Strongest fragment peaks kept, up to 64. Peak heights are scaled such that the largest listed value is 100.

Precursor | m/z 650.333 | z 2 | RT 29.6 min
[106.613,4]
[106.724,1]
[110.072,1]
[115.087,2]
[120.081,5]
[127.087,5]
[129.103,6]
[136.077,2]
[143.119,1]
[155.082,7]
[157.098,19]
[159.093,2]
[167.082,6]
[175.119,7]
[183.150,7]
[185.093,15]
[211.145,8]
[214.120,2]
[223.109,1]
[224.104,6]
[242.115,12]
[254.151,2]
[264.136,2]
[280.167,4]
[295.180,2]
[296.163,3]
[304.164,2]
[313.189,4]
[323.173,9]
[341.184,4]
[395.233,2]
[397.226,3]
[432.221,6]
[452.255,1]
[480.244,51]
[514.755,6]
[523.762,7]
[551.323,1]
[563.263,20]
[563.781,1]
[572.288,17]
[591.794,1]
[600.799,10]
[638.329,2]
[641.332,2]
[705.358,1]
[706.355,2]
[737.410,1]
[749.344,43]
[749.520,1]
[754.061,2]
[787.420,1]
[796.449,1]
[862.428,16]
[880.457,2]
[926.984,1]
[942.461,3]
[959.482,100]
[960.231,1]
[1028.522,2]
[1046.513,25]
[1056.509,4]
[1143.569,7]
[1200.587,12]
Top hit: VGPSPLWMQER - 99%
Elemental formula: C58H90N16O16S | Calculated monoisotopic mass: 1298.6441 Da | Protein match: Phenylalanine--tRNA ligase beta subunit (pheT, A0A1M6F6K9) | Measured neutral mass: 1298.651 Da | Order not shown by the fragments: none
Interpreted peaks: 175.119: y1, 304.164: y2, 432.221: y3, 563.263: y4, 749.344: y5, 862.428: y6, 959.482: y7, 480.244: y7²⁺, 1046.513: y8, 523.762: y8²⁺, 1143.569: y9, 572.288: y9²⁺, 1200.587: y10, 600.799: y10²⁺, 157.098: b2, 254.151: b3, 341.184: b4, 551.323: b6, 942.461: y7-NH3, 514.755: y8-H2O²⁺, 591.794: y10-H2O²⁺, 323.173: b4-H2O, 129.103: a2, 313.189: a4, 641.332: precursor-H2O²⁺, 127.087: int(GP-CO), 155.082: int(GP), 167.082: int(PS-H2O), 183.150: int(PL-CO), 185.093: int(PS), 211.145: int(PL), 224.104: int(GPS-H2O), 242.115: int(GPS), 395.233: int(PSPL), 397.226: int(PLW), 159.093: immonium W

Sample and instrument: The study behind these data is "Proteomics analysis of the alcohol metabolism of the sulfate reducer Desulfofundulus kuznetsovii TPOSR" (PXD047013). This sample is of Desulfofundulus sp. TPOSR origin. Recorded for this sample: strain: TPOSR (DSM 110707); genome: GCF_011393055.1; material: cells; treatment: lactate (20 mM) as electron donor; time: mid-exponential phase. Proteolytic enzyme: trypsin. Spectra were recorded on Orbitrap Exploris 480 using HCD fragmentation.